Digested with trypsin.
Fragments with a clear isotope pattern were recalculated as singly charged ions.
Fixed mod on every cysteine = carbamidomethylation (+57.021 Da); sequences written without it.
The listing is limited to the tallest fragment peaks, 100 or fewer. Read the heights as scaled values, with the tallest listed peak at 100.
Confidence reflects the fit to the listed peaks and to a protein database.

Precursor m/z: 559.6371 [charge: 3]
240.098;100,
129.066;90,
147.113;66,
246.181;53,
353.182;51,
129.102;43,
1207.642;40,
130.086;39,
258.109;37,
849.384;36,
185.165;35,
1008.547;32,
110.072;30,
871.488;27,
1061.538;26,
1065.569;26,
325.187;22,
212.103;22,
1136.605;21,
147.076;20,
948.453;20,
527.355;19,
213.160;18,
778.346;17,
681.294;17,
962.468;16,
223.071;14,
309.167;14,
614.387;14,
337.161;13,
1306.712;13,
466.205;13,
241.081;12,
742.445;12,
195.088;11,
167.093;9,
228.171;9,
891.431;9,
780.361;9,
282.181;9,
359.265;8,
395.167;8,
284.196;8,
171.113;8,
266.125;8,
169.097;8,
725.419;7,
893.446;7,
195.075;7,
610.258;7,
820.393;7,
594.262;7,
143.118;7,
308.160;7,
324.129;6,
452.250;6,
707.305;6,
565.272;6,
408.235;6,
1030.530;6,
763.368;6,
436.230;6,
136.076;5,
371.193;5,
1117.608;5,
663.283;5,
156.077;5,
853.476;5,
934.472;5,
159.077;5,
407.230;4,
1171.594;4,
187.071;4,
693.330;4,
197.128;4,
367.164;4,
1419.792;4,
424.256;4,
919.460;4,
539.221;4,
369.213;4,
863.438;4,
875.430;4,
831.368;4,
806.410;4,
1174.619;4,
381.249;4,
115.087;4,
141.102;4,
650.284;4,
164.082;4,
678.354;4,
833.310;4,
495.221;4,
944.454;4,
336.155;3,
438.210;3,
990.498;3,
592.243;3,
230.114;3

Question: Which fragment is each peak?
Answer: [(240.098, "b2-18"), (129.066, "internal-AG"), (147.113, "y1"), (246.181, "y2"), (353.182, "b3-18"), (129.102, "y1-18"), (1207.642, "y12"), (130.086, "y1-17"), (258.109, "b2"), (185.165, "internal-LV-28"), (1008.547, "y9"), (110.072, "immonium H"), (871.488, "y8"), (1065.569, "y10"), (1136.605, "y11"), (527.355, "y5"), (213.160, "internal-LV"), (614.387, "y6"), (337.161, "internal-AAGH"), (1306.712, "y13"), (241.081, "b2-17"), (742.445, "y7"), (195.088, "internal-GH"), (167.093, "internal-GH-28"), (228.171, "y2-18"), (282.181, "internal-PAI"), (359.265, "y3"), (395.167, "internal-HEQ"), (284.196, "internal-LVA"), (171.113, "internal-VA"), (266.125, "internal-AGH"), (169.097, "internal-PA"), (725.419, "y7-17"), (143.118, "internal-VA-28"), (324.129, "internal-GHE"), (452.250, "b4-18"), (371.193, "b3"), (853.476, "y8-18"), (1419.792, "y14"), (369.213, "internal-SPAI"), (806.410, "b8"), (381.249, "internal-PAIV"), (141.102, "internal-PA-28"), (230.114, "a2")]

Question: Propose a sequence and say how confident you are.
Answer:
1) EQLVAAGHEQSPAIVK 0.99

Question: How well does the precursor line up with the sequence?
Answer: Since the calculated m/z is 559.6371, the error works out to +0.1 ppm.